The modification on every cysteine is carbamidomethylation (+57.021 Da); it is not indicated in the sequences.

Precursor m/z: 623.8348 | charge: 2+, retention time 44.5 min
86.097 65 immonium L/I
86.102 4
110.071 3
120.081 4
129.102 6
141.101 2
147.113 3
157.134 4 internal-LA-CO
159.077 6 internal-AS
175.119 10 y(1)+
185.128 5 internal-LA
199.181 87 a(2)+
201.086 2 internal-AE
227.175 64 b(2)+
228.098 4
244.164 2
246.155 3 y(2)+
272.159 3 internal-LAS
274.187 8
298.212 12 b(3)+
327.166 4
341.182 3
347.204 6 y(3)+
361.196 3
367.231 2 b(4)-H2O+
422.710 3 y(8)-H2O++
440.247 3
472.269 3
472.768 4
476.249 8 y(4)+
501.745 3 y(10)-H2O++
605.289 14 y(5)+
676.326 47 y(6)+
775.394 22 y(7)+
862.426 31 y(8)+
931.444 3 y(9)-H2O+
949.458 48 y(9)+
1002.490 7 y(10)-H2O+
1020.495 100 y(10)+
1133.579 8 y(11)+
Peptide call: LLASSVAEETAR - near certain
PTMs: none
Monoisotopic mass: 1245.6565 Da
Error: -1.1 ppm
Explained intensity: 91%
Bond coverage: 11 of 11
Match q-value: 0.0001
Stretches of unproven order: none

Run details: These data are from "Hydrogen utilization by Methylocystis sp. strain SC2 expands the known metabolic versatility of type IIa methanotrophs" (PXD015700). Derived from Methylocystis hydrogenophila. Recorded for this sample: strain: SC2; material: cells. Digest: trypsin. Acquisition was done on Q Exactive.